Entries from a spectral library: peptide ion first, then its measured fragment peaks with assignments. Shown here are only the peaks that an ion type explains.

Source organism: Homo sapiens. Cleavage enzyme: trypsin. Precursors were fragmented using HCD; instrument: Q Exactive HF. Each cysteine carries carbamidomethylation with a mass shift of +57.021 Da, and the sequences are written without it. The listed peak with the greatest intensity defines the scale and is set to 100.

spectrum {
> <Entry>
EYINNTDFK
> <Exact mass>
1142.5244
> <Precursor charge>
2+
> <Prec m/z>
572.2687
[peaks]
    851.42  28 y7
    738.34  48 y6
    721.32  25 y6-NH3
    624.30  31 y5
    510.26  15 y4
    409.21  18 y3
    294.18  43 y2
    293.11  19 b2
    275.10  9 b2-H2O
    265.12  77 a2
    147.11  59 y1
    136.08  100 Imm-Y
    130.09  40 y1-NH3
    129.10  96 y1-H2O
    120.08  91 Imm-F
}
Est. probability: 99%

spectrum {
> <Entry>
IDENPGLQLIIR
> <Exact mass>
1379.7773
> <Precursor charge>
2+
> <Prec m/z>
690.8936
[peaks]
    1268.71  10 y11+i
    1267.71  9 y11
    1023.63  23 y9
    909.59  100 y8
    812.54  34 y7
    755.52  10 y6
    642.43  18 y5
    514.37  9 y4
    509.31  7 PGLQL internal
    455.30  28 y8²⁺
    401.29  11 y3
    358.16  7 b3
    245.08  13 DE internal
    244.09  7 EN internal
    229.12  32 b2
    226.08  7 EN-H2O internal
    217.08  9 DE-CO internal
    201.12  17 a2
    175.12  17 y1
}
Est. probability: 99%

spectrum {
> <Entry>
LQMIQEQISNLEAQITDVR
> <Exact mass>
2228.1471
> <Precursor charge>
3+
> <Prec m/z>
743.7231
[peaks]
    1358.72  4 y12
    1341.71  3 y12-NH3
    1245.64  27 y11
    1185.59  3 b10
    1158.61  13 y10
    1044.57  18 y9
    931.48  65 y8
    915.47  4 y8-NH3+i
    914.47  4 y8-NH3
    913.48  8 y8-H2O
    871.43  24 b7
    854.41  7 b7-NH3
    802.44  81 y7
    785.42  3 y7-NH3
    731.41  39 y6
    726.36  6 b6-NH3
    714.38  7 y6-NH3
    713.39  5 y6-H2O
    614.33  10 b5
    603.35  42 y5
    597.31  3 b5-NH3
    502.23  3 MIQE internal
    501.25  5 QMIQ internal
    499.25  7 IQEQ internal
    490.26  32 y4
    486.27  12 b4
    458.28  6 a4
    444.21  3 SNLE internal
    428.25  3 ISNL internal
    389.21  12 y3
    386.17  10 QEQ internal
    373.19  42 b3
    372.19  5 y3-NH3
    371.19  4 IQE internal
    368.16  5 QEQ-H2O internal
    357.20  6 y6-H2O²⁺
    329.15  3 EAQ internal
    315.17  8 ISN internal
    314.17  3 LEA internal
    311.14  5 EAQ-H2O internal
    274.19  100 y2
    258.11  12 QE internal
    257.16  3 y2-NH3
    245.13  5 MI internal
    243.13  8 LE internal
    242.15  74 b2
    240.10  5 QE-H2O internal
    228.13  6 NL internal
    225.12  13 b2-NH3
    217.14  7 MI-CO internal
    215.14  4 IT internal
    214.16  6 a2
    202.08  12 SN internal
    201.12  5 IS internal
    200.14  8 NL-CO internal
    200.10  7 AQ internal
    197.13  5 IT-H2O internal
    183.11  5 IS-H2O internal
    175.12  20 y1
    173.13  4 IS-CO internal
}
Est. probability: 99%